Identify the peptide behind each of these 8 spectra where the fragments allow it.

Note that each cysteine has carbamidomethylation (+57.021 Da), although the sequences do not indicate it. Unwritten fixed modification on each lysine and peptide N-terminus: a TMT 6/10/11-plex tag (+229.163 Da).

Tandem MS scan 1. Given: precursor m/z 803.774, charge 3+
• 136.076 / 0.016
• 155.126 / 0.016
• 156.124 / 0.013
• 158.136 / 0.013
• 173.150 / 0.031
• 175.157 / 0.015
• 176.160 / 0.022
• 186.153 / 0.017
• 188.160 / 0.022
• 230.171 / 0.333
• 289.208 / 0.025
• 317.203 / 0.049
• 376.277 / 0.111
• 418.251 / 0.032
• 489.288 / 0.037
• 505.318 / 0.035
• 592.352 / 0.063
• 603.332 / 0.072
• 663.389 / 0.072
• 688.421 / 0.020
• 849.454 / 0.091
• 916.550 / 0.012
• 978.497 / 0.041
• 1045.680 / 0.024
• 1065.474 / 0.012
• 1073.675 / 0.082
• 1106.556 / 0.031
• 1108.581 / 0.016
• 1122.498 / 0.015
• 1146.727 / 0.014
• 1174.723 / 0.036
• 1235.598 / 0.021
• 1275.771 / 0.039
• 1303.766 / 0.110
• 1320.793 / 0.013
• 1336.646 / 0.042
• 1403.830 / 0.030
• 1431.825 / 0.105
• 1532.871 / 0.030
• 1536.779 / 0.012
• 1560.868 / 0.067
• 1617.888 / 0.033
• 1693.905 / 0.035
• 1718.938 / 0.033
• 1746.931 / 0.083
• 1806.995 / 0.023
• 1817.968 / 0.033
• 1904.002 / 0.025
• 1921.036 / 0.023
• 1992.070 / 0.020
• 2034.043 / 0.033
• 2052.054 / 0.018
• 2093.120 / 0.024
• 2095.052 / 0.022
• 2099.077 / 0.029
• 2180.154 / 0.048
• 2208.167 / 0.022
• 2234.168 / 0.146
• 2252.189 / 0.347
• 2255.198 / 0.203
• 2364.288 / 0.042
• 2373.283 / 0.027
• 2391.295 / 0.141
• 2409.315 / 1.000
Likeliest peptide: STANIKTEQEGEASEK (0.99)
Mods: only the fixed ones; Neutral mass: 2408.300 Da
Fragment matches: 2409.315 is precursor, 230.171 is tag ion, 376.277 is y1, 1303.766 is b8, 1431.825 is b9, 849.454 is y6, 1746.931 is b12, 1073.675 is b6, 603.332 is b4, 663.389 is y4, 1560.868 is b10, 592.352 is y3, 317.203 is b1, 1336.646 is y10, 978.497 is y7, 1275.771 is a8, 489.288 is b3, 1174.723 is b7, 505.318 is y2, 1693.905 is y11, 1718.938 is a12, 2034.043 is b15, 1617.888 is b11, 1817.968 is b13, 418.251 is b2, 1106.556 is y8, 1532.871 is a10, 1403.830 is a9, 289.208 is a1, 1904.002 is y13-NH3, 2093.120 is y15, 1045.680 is a6, 1806.995 is y12, 1921.036 is y13, 1235.598 is y9, 1992.070 is y14, 1146.727 is a7

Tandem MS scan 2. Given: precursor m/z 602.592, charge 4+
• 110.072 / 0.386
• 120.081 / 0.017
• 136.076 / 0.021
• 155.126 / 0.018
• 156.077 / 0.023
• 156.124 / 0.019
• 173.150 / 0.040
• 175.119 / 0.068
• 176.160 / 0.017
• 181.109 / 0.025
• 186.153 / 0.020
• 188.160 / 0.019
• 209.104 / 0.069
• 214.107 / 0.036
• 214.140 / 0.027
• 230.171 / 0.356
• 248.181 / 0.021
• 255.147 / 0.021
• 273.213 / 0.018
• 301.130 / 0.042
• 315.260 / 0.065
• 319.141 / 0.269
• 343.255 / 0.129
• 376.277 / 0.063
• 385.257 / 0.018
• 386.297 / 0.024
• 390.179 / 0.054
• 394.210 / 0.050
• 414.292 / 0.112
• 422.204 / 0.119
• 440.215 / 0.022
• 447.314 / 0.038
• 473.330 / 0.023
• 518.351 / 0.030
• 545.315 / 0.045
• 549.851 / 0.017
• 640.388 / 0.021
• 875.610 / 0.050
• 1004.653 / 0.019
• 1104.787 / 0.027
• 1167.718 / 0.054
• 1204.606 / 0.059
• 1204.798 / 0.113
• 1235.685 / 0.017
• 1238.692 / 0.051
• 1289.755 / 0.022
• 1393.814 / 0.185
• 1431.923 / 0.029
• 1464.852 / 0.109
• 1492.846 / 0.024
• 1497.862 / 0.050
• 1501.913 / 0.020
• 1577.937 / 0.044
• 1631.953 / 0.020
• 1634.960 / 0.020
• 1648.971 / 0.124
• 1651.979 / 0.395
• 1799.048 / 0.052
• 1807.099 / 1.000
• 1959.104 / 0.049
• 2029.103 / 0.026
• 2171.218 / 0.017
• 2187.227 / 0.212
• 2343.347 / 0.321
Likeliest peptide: LSDSPSM[Oxidation]KKESELPR (0.65)
Neutral mass: 2406.339 Da
Fragment matches: 230.171 is tag ion, 343.255 is b1, 175.119 is y1, 315.260 is a1, 1799.048 is y12-CH4SO, 1959.104 is b12-CH4SO, 545.315 is b3, 255.147 is y2-NH3, 385.257 is y3

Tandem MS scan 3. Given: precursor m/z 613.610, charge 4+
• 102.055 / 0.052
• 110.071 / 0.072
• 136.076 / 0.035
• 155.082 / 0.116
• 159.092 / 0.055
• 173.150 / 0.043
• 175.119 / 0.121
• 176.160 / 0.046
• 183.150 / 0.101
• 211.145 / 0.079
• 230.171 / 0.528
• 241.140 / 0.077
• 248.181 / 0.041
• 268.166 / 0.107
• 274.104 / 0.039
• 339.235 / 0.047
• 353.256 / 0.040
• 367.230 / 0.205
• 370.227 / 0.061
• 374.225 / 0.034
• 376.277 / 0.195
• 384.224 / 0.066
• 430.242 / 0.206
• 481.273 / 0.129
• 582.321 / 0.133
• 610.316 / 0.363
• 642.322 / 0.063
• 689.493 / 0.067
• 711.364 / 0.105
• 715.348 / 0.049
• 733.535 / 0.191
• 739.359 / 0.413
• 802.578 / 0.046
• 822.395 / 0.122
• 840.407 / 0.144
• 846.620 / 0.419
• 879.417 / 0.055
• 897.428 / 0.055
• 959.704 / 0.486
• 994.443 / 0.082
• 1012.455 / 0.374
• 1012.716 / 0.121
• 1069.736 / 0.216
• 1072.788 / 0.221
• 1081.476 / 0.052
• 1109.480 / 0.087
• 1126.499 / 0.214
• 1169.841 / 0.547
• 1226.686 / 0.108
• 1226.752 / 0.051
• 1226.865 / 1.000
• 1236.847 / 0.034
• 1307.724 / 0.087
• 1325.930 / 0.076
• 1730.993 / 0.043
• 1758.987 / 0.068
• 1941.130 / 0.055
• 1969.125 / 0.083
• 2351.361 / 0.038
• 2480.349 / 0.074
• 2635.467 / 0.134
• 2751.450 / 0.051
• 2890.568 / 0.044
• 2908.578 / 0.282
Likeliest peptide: HNEETGDNVGPLIIKK (0.99)
Mods: only the fixed ones; Neutral mass: 2450.411 Da
Fragment matches: 1226.865 is y7, 1169.841 is y6, 230.171 is tag ion, 959.704 is y4, 846.620 is y3, 739.359 is b4, 1012.455 is b7, 610.316 is b3, 1072.788 is y5, 1126.499 is b8, 367.230 is b1, 376.277 is y1, 733.535 is y2, 840.407 is b5, 582.321 is a3, 481.273 is b2, 822.395 is b5-H2O, 155.082 is GP internal, 268.166 is GPL internal, 711.364 is a4, 183.150 is PL-CO internal, 1109.480 is b8-NH3, 994.443 is b7-H2O, 211.145 is PL internal, 241.140 is b2^2, 1325.930 is y8, 110.071 is imm(H), 879.417 is b6-H2O, 897.428 is b6, 102.055 is imm(E), 339.235 is a1, 274.104 is TGD internal

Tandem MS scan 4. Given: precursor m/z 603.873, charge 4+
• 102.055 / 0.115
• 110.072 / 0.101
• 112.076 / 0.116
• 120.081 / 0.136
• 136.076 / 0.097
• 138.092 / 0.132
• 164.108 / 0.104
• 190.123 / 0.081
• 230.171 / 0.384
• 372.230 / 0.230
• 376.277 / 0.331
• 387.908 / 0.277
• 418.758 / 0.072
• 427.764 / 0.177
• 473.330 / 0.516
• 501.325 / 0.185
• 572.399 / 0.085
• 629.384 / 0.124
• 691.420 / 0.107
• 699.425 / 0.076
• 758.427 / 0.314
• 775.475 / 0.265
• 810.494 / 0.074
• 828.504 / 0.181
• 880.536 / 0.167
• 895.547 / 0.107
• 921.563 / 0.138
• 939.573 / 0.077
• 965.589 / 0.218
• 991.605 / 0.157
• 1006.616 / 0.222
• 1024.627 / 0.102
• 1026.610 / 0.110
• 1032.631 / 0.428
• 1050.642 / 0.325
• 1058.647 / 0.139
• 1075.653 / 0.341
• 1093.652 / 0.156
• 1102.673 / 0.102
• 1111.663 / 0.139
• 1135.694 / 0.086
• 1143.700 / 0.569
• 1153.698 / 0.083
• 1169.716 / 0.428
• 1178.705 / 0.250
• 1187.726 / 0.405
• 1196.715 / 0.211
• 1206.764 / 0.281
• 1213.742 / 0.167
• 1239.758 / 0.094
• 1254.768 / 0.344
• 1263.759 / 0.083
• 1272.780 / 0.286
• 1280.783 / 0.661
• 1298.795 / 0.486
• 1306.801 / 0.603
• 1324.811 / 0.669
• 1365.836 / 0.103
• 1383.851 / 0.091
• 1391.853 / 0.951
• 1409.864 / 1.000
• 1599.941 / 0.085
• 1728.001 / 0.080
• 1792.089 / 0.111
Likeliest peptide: SALQELEELKQIVPK (0.90)
Mods: only the fixed ones; Neutral mass: 2411.463 Da
Fragment matches: 473.330 is y2, 230.171 is tag ion, 376.277 is y1, 758.427 is b5, 501.325 is b3, 629.384 is b4, 102.055 is imm(E), 1599.941 is b10, 572.399 is y3, 1728.001 is b11, 699.425 is y14^3

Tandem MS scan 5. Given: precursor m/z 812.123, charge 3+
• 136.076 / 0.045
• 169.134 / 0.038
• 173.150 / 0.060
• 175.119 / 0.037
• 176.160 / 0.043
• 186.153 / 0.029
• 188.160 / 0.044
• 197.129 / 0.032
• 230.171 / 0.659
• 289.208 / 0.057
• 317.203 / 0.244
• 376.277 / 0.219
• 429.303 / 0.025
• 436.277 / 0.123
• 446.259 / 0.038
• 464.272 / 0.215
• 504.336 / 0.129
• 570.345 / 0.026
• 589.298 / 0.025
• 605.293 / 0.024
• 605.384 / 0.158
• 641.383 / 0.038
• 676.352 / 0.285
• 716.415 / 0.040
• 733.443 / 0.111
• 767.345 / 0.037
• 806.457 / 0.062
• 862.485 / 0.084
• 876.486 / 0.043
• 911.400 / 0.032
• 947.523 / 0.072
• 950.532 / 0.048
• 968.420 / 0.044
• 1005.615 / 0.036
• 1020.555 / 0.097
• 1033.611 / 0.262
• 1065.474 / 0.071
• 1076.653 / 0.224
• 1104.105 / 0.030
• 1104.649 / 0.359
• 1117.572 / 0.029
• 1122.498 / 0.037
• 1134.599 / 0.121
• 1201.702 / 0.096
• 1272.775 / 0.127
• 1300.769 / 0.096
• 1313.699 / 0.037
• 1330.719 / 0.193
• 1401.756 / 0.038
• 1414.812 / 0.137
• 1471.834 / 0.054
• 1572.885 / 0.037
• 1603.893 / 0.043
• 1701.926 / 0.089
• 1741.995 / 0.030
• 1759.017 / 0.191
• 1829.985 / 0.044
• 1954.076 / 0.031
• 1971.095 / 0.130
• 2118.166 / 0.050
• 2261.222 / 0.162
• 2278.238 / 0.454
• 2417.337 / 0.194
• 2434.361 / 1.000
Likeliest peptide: SFPDKAPVNGTEQTQK (0.99)
Mods: only the fixed ones; Neutral mass: 2433.347 Da
Fragment matches: 2434.361 is precursor, 230.171 is tag ion, 1104.649 is b6, 676.352 is b4, 1033.611 is b5, 317.203 is b1, 1076.653 is a6, 376.277 is y1, 464.272 is b2, 1330.719 is y10, 1759.017 is y12, 605.384 is y3, 1414.812 is b9, 1971.095 is y14, 504.336 is y2, 1272.775 is a8, 436.277 is a2, 1134.599 is y8, 733.443 is y4, 1020.555 is y7, 1201.702 is b7, 1300.769 is b8, 1701.926 is b12, 862.485 is y5, 806.457 is precursor-NH3^3, 289.208 is a1, 1471.834 is b10, 2118.166 is y15, 1829.985 is b13, 716.415 is y4-NH3, 169.134 is PV-CO internal, 641.383 is PDKA internal, 446.259 is b2-H2O, 1401.756 is y11, 1572.885 is b11, 1313.699 is y10-NH3, 1005.615 is a5, 197.129 is PV internal, 1954.076 is y14-NH3, 1741.995 is y12-NH3, 1117.572 is y8-NH3, 570.345 is PDK internal, 429.303 is KA internal

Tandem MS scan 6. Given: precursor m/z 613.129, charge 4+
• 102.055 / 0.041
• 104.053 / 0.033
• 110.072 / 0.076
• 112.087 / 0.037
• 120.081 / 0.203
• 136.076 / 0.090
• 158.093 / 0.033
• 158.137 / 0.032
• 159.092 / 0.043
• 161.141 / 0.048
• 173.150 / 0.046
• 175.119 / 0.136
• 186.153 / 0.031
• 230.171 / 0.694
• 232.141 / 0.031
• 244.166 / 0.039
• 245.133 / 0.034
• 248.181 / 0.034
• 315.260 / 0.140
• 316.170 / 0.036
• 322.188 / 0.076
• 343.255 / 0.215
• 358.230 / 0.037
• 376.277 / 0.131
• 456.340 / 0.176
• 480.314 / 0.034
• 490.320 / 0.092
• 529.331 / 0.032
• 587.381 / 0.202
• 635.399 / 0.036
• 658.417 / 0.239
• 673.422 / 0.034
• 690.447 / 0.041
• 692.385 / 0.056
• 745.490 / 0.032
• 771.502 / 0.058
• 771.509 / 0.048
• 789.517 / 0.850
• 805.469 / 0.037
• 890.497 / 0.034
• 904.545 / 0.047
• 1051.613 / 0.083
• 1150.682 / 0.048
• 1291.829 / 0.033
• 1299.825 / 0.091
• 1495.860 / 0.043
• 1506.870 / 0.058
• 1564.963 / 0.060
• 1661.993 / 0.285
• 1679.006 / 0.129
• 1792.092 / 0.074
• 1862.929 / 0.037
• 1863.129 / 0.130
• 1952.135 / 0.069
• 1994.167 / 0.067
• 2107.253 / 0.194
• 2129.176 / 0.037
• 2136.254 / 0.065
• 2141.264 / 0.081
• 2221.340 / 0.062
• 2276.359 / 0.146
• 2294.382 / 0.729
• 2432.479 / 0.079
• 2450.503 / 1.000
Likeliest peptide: ILMAINGKVFDVTKGR (0.99)
Mods: only the fixed ones; Neutral mass: 2448.487 Da
Fragment matches: 789.517 is y5, 230.171 is tag ion, 1661.993 is y11-NH3, 658.417 is b4, 343.255 is b1, 120.081 is imm(F), 587.381 is b3, 2107.253 is y15, 456.340 is b2, 315.260 is a1, 175.119 is y1, 1863.129 is y13, 1679.006 is y11, 1299.825 is b8, 1051.613 is y7, 1792.092 is y12, 1994.167 is y14, 1564.963 is y10, 771.502 is b5, 1150.682 is y8, 904.545 is y6, 690.447 is y4, 112.087 is imm(R-NH3), 316.170 is LMA internal, 673.422 is y4-NH3, 245.133 is LM internal, 158.093 is y1-NH3, 104.053 is imm(M), 529.331 is NGK internal, 232.141 is y2

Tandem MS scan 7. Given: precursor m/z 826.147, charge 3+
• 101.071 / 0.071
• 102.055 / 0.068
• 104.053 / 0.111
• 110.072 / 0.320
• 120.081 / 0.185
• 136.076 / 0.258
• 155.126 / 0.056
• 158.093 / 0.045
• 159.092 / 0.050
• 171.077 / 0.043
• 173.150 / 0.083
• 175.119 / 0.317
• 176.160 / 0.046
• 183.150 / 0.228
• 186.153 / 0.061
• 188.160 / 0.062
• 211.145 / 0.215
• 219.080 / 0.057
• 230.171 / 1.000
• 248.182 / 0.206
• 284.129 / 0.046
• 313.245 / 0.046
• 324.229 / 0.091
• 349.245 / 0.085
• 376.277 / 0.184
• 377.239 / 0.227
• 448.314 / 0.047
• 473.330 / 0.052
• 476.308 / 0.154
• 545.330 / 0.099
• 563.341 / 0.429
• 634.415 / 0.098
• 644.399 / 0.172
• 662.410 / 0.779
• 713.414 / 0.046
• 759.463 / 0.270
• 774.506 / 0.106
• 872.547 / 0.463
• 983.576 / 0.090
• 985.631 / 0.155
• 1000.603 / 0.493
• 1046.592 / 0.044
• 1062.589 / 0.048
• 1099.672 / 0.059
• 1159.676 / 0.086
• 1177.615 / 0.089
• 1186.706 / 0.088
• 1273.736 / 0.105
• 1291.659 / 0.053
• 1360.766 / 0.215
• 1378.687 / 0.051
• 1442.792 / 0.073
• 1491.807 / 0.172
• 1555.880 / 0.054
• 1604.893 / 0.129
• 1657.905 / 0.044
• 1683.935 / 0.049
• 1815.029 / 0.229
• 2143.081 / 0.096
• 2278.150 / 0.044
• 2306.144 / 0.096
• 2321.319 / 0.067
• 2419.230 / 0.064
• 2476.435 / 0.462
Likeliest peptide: FVSVPIIMSSSVPEKIER (0.99)
Mods: only the fixed ones; Neutral mass: 2475.419 Da
Fragment matches: 230.171 is tag ion, 662.410 is b4, 1000.603 is y6, 872.547 is b6, 2476.435 is precursor, 563.341 is b3, 175.119 is y1, 759.463 is b5, 1815.029 is y14, 183.150 is PI-CO internal, 377.239 is b1, 1360.766 is y10, 211.145 is PI internal, 120.081 is imm(F), 644.399 is b4-H2O, 1491.807 is y11, 985.631 is b7, 476.308 is b2, 1604.893 is y12, 104.053 is imm(M), 774.506 is y4, 1273.736 is y9, 545.330 is b3-H2O, 634.415 is a4, 324.229 is PII internal, 983.576 is y6-NH3, 1186.706 is y8, 349.245 is a1, 102.055 is imm(E), 1099.672 is y7, 219.080 is MS internal, 1555.880 is b13-H2O, 448.314 is a2, 158.093 is y1-NH3

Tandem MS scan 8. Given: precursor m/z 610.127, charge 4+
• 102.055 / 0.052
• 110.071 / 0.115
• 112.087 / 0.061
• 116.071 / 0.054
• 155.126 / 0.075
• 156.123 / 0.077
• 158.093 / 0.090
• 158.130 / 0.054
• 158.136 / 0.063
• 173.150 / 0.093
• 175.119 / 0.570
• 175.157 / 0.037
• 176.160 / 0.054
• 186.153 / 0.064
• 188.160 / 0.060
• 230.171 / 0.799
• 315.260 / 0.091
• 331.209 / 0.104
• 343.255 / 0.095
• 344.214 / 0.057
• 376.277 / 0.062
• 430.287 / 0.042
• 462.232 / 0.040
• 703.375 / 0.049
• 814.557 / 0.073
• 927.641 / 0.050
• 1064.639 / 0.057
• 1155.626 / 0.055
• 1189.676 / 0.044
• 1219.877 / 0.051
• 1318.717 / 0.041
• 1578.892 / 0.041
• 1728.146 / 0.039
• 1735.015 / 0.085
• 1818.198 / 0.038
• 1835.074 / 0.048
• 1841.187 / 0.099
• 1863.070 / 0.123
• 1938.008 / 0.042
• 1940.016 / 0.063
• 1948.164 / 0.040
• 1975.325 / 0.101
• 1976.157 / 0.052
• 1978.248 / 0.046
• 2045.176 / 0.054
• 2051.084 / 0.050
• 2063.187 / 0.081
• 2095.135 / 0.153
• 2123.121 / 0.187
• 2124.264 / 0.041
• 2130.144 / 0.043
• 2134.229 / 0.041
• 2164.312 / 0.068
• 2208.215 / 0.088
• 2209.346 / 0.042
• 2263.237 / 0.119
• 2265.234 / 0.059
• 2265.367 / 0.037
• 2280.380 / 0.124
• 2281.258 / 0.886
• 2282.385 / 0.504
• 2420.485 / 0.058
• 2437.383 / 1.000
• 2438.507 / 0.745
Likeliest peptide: NIKIISKIENHEGVR (0.99)
Mods: only the fixed ones; Neutral mass: 2436.479 Da
Fragment matches: 230.171 is tag ion, 175.119 is y1, 110.071 is imm(H), 331.209 is y3, 1841.187 is b10, 158.093 is y1-NH3, 814.557 is b3, 2164.312 is b13, 112.087 is imm(R-NH3), 344.214 is b1, 102.055 is imm(E), 927.641 is b4, 1978.248 is b11

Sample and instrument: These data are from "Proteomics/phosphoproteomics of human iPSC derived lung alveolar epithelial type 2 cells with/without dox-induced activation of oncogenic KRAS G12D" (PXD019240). The sample was sourced from Homo sapiens. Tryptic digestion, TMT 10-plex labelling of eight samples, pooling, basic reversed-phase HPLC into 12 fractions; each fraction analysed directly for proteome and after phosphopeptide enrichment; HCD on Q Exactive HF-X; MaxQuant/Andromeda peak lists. Proteolysis was carried out with trypsin. Acquisition was done on Q Exactive HF-X. Fragment peaks have been charge-reduced to 1+ wherever their charge could be determined.